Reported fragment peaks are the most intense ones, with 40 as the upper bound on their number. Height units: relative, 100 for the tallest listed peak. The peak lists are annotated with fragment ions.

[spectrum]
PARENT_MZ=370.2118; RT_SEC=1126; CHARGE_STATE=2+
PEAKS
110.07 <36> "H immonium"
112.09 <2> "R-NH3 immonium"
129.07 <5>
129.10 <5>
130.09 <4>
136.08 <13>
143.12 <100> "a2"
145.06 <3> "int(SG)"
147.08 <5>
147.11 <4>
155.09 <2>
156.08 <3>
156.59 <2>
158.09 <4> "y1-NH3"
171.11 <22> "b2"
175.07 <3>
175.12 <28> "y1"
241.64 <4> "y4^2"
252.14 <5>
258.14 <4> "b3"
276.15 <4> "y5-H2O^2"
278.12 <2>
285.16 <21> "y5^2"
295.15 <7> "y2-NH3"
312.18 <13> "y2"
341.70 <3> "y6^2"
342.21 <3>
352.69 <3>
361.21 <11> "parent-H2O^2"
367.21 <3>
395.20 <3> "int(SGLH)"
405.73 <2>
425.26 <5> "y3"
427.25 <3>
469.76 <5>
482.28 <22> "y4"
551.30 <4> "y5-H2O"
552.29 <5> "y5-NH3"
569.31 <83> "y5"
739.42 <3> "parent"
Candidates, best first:
  GLSGLHR [near certain, 99%]
Formula: C31H54N12O9
Theoretical neutral mass: 738.4137 Da
Precursor mass error: -6.2 ppm
Source protein: Protein polybromo-1 (PBRM1, Q86U86)
Residues: 939-945
Species: Homo sapiens
Precursor neutral mass: 738.409 Da
Peptide ends: one end was not made by the enzyme
Residues whose order the peaks leave open: none

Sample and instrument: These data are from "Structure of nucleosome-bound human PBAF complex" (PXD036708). organism=Homo sapiens. Sample details: strain: Expi293F; material: purified recombinant PBAF complex bound to acetylated nucleosome; treatment: DSS cross-linking with ADP-BeF3. Digested with trypsin. Fragmentation: HCD; instrument: Q Exactive.